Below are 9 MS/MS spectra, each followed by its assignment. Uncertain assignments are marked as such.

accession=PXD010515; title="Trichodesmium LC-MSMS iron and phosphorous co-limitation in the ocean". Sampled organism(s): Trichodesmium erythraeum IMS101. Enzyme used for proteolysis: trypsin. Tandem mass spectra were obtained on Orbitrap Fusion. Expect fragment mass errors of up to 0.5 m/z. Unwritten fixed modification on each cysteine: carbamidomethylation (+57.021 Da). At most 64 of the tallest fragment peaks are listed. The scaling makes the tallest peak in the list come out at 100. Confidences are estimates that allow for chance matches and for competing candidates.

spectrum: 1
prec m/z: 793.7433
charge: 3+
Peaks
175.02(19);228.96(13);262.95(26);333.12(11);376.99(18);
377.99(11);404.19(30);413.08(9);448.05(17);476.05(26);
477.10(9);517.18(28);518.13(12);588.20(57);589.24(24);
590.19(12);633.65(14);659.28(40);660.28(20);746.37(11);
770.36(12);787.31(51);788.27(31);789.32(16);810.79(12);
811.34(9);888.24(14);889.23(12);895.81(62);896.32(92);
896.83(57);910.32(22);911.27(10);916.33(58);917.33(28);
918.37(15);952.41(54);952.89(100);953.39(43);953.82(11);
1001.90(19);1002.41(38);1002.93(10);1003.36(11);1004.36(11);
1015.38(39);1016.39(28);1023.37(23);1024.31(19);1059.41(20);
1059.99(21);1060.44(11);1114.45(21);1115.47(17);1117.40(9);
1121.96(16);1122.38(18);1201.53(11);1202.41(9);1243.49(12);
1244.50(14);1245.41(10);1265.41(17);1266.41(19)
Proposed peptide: M(+15.99)DNVIGLEIIEVVEQAAIASAR plus a sodium ion in place of a proton (+21.982 Da), site not determined
Reliability: very likely, 90%
Organism: Trichodesmium erythraeum
Fragment ions: 175.02 (y(1)); 228.96 (y(2)-NH3); 262.95 (b(2)); 333.12 (y(3)); 376.99 (b(3)); 404.19 (y(4)); 448.05 (a(4)); 476.05 (b(4)); 477.10 (b(4) iso1); 517.18 (y(5)); 518.13 (y(5) iso1); 588.20 (y(6)); 633.65 (b(11)(2+) or y(12)(2+)); 659.28 (y(7)); 660.28 (y(7) iso1); 746.37 (y(14)(2+)); 787.31 (y(8)); 788.27 (y(8) iso1); 810.79 (y(15)(2+)); 888.24 (b(8)); 895.81 (y(17)(2+)); 916.33 (y(9)); 917.33 (y(9) iso1); 952.89 (y(18)(2+)); 1002.41 (y(19)(2+)); 1015.38 (y(10)); 1016.39 (y(10) iso1); 1114.45 (b(10) or y(11)); 1265.41 (b(11) or y(12))

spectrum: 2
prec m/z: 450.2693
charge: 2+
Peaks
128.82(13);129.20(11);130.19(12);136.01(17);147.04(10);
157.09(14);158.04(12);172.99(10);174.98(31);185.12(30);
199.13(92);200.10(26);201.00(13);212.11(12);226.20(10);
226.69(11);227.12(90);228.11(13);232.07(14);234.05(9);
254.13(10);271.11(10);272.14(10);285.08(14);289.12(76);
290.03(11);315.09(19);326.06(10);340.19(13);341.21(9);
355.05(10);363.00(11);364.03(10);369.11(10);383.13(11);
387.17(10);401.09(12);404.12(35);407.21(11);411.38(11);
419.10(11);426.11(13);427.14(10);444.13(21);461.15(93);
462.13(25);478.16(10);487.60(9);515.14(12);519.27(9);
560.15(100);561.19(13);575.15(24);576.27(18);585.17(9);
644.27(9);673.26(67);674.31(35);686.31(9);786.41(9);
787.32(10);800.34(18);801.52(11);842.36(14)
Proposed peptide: ILIVGN(+0.98)GGR
Reliability: near certain, 98%
Modifications: deamidation on N6 | Mass error: +0.5 ppm | Organism: Trichodesmium erythraeum | Residues whose order the peaks leave open: none
Fragment ions: 157.09 (y(1)-H2O); 174.98 (y(1)); 199.13 (a(2)); 227.12 (b(2)); 232.07 (y(2)); 271.11 (y(3)-H2O); 289.12 (y(3)); 340.19 (b(3)); 404.12 (y(4)); 444.13 (y(5)-NH3); 461.15 (y(5)); 462.13 (y(5) iso1); 560.15 (y(6)); 561.19 (y(6) iso1); 673.26 (y(7)); 674.31 (y(7) iso1); 786.41 (y(8))

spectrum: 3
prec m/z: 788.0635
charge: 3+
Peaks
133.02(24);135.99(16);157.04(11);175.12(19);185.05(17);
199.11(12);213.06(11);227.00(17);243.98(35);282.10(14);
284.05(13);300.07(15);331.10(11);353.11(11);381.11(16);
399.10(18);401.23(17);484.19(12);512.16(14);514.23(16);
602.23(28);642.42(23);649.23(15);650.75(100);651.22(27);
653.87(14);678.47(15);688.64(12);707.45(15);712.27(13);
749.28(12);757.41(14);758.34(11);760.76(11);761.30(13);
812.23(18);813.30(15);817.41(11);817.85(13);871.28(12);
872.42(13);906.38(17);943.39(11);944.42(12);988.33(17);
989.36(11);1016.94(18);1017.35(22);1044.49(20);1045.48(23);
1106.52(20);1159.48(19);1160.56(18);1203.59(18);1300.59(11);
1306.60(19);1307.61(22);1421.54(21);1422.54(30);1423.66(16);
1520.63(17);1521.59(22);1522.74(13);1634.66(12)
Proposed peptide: DQSPN(+0.98)SVIVDFDTADDKILLR
Reliability: very likely, 90%
Modifications: deamidation on N5 | Mass error: -0.6 ppm | Organism: Trichodesmium erythraeum | Residues whose order the peaks leave open: D1-Q2, P4-V7
Fragment ions: 157.04 (y(1)-H2O); 175.12 (y(1)); 227.00 (b(2)-NH3); 243.98 (b(2)); 331.10 (b(3)); 401.23 (y(3)); 514.23 (y(4)); 602.23 (b(11)(2+) or a(6)); 642.42 (y(5)); 650.75 (b(12)-H2O(2+)); 653.87 (y(11)(2+)); 712.27 (b(7)-NH3); 757.41 (y(6)); 761.30 (y(13)(2+)); 817.85 (y(14)(2+)); 872.42 (y(7)); 943.39 (y(8)); 1016.94 (y(18)(2+)); 1044.49 (y(9)); 1159.48 (y(10)); 1160.56 (y(10) iso1); 1203.59 (b(11)); 1306.60 (y(11)); 1421.54 (y(12)); 1520.63 (y(13))

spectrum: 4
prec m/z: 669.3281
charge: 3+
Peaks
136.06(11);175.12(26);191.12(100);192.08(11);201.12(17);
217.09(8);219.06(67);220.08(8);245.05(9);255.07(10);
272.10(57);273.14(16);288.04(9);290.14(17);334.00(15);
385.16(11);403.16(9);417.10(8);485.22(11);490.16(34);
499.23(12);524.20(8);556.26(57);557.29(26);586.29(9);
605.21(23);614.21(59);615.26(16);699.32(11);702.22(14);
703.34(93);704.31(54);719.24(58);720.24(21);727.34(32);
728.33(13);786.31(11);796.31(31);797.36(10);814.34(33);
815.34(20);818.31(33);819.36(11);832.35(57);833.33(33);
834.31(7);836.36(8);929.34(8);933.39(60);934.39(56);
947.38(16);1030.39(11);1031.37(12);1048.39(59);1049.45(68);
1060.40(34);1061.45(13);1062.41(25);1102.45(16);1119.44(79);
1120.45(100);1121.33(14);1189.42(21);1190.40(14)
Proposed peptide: ISAKSTDAGNAGTIDITAQGD
Reliability: near certain, 99%
Modifications: none | Mass error: +1.2 ppm | Residues whose order the peaks leave open: K4-D7, A8-G12, D15-Q19, G20-D21
Fragment ions: 191.12 (y(2)); 201.12 (b(2)); 272.10 (b(3)); 586.29 (y(6)-H2O); 702.22 (y(7)-NH3 or b(15)(2+)); 703.34 (b(7)); 704.31 (b(7) iso1); 719.24 (y(7)); 720.24 (y(7) iso1); 814.34 (b(9)-NH3 or y(8)-H2O); 832.35 (y(8)); 833.33 (y(8) iso1); 933.39 (y(9)); 947.38 (y(20)(2+))

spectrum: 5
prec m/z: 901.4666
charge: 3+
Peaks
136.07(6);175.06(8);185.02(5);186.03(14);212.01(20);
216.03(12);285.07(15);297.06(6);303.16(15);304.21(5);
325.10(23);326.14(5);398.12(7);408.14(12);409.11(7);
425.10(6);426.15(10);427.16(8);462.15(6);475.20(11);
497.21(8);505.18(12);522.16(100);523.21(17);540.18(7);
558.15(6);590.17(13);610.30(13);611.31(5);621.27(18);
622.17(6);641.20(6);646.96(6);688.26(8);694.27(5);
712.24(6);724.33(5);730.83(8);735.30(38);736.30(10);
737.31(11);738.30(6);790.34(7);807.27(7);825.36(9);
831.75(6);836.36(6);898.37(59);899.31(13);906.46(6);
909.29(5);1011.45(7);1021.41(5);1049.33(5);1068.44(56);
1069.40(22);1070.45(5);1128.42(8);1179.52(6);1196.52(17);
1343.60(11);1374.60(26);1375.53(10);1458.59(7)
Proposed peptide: GQVILENM(+15.99)NTVIPVENVVFN(+0.98)GDKR
Reliability: very likely, 90%
Modifications: oxidation on M8 and deamidation on N20 | Mass error: +1.3 ppm | Organism: Trichodesmium erythraeum | Residues whose order the peaks leave open: G1-Q2, L5-I12, P13-E15, N16-V17, G21-D22
Fragment ions: 175.06 (y(1)); 186.03 (b(2)); 285.07 (b(3)); 303.16 (y(2)); 398.12 (b(4)); 475.20 (y(4)); 590.17 (y(5)); 735.30 (y(13)-H2O(2+)); 737.31 (y(6)); 738.30 (y(6) iso1); 836.36 (y(7)); 1049.33 (y(9)); 1374.60 (y(12)); 1375.53 (y(12) iso1)

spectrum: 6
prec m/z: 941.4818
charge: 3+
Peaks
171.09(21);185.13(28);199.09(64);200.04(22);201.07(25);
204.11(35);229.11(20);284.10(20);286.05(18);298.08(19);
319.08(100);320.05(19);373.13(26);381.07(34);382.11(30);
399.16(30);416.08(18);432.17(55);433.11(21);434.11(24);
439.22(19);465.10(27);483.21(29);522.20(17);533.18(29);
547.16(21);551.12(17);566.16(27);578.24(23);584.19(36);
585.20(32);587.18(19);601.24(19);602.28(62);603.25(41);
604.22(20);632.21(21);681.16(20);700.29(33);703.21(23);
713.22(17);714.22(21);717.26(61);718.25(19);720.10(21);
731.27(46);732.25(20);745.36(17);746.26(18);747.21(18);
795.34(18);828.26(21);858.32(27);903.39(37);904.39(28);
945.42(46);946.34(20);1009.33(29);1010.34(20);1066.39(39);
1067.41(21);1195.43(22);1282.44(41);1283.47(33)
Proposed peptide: VVVTGM(+15.99)GAITPIGNTLSEYWDGLLN(+0.98)GK
Reliability: near certain, 99%
Modifications: oxidation on M6 and deamidation on N25 | Mass error: +1.0 ppm | Organism: Trichodesmium erythraeum | Residues whose order the peaks leave open: G5-A8, I9-T10, P11-L16, G22-L23, G26-K27
Fragment ions: 171.09 (a(2)); 199.09 (b(2)); 204.11 (y(2)); 298.08 (b(3)); 319.08 (y(3)); 399.16 (b(4)); 432.17 (y(4)); 433.11 (y(4) iso1); 584.19 (y(6)-H2O); 602.28 (y(6)); 700.29 (y(7)-NH3); 713.22 (b(8)-H2O); 714.22 (b(15)(2+) or b(8)-NH3); 717.26 (y(7)); 718.25 (y(7) iso1); 731.27 (b(8)); 732.25 (b(8) iso1); 903.39 (y(8)); 945.42 (b(10)); 946.34 (b(10) iso1); 1066.39 (y(9)); 1067.41 (y(9) iso1); 1195.43 (y(10)); 1282.44 (y(11)); 1283.47 (y(11) iso1)

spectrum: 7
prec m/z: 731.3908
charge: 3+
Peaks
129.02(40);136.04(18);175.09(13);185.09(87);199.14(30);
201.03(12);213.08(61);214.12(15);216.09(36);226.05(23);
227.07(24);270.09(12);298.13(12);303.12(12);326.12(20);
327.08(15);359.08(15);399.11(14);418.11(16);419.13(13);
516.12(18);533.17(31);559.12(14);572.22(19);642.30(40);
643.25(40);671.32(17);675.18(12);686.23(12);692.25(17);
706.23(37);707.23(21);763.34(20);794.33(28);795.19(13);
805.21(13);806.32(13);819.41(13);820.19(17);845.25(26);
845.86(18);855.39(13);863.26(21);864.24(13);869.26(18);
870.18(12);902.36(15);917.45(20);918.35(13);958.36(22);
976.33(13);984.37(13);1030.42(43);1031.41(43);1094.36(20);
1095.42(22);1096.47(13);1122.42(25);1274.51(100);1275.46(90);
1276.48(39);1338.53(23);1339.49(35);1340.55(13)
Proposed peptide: RNFDTQTLLANPQGFELVK selected as M+1
Reliability: near certain, 99%
Modifications: none | Organism: Trichodesmium erythraeum | Residues whose order the peaks leave open: R1-N2, T5-T7, L9-N11, G14-E16, L17-K19
Fragment ions: 129.02 (a(1) or y(1)-H2O); 136.04 (b(2)(2+)); 359.08 (y(3)); 418.11 (b(3)); 516.12 (y(9)(2+) or b(4)-NH3); 533.17 (b(4)); 675.18 (y(6)-NH3); 686.23 (b(12)(2+)); 692.25 (y(6)); 820.19 (y(7)); 845.25 (b(7)-H2O); 863.26 (b(7)); 864.24 (b(7) iso1); 917.45 (y(8)); 918.35 (y(8) iso1); 958.36 (b(8)-H2O); 976.33 (b(8)); 1274.51 (b(11)); 1275.46 (b(11) iso1)

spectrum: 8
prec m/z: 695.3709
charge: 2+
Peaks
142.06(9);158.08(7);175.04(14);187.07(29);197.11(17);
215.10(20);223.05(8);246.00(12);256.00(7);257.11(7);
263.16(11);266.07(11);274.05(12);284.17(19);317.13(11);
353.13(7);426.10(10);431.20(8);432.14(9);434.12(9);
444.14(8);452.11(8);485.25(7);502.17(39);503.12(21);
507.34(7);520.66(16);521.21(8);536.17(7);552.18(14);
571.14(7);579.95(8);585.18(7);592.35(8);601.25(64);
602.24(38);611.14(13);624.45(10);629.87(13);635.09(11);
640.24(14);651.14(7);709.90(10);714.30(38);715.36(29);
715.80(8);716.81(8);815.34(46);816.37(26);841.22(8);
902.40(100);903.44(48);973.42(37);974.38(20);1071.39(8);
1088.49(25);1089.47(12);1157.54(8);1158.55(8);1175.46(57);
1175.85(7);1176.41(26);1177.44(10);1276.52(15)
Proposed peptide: ITSN(+0.98)ASTIVANAAR
Reliability: likely, 70%
Also possible: ITSNASTIVAN(+0.98)AAR, long shot, 20%
Same sequence; the site is what is uncertain.
Organism: Trichodesmium erythraeum
Fragment ions (best match): 158.08 (y(1)-NH3); 175.04 (y(1)); 187.07 (a(2)); 197.11 (b(2)-H2O); 215.10 (b(2)); 246.00 (y(2)); 274.05 (a(3)); 284.17 (b(3)-H2O); 317.13 (y(3)); 431.20 (y(4)); 485.25 (y(5)-NH3); 502.17 (y(5)); 601.25 (y(6)); 629.87 (y(13)-H2O(2+)); 714.30 (y(7)); 815.34 (y(8)); 816.37 (y(8) iso1); 902.40 (y(9)); 903.44 (y(9) iso1); 973.42 (y(10)); 974.38 (y(10) iso1); 1071.39 (y(11)-NH3); 1088.49 (y(11)); 1089.47 (y(11) iso1); 1157.54 (y(12)-H2O); 1158.55 (y(12)-NH3); 1175.46 (y(12)); 1276.52 (y(13))

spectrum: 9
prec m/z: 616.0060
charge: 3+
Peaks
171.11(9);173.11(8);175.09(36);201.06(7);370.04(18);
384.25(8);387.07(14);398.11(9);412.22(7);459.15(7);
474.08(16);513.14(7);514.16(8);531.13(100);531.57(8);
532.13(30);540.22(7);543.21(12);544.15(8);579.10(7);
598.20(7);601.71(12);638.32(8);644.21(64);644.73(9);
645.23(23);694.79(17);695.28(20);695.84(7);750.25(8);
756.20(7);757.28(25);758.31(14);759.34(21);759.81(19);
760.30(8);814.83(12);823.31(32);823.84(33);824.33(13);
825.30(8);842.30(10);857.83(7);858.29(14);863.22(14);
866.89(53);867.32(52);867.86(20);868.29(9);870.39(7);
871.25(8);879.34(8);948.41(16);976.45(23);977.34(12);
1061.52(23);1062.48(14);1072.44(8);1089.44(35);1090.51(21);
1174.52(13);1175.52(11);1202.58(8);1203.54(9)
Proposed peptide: no reliable match